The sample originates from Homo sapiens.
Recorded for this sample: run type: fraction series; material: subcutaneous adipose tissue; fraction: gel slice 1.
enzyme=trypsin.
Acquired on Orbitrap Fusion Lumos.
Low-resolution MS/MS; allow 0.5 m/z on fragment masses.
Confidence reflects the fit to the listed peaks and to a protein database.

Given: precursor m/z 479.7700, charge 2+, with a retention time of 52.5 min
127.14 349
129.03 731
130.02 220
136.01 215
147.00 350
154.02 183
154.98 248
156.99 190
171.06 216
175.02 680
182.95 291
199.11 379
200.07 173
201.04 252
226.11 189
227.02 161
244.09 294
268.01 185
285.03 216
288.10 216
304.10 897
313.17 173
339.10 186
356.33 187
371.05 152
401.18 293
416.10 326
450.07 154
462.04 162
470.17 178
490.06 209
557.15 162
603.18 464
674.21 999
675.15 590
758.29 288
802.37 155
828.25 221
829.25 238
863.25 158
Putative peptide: QVGTDGLLR, probability 0.80; anything else, probability 0.20
Marked peaks: 156.99 y1-H2O+, 175.02 y1+, 268.01 b3-NH3+, 285.03 b3+, 288.10 y2+, 401.18 y3+, 416.10 y8++, 674.21 y6+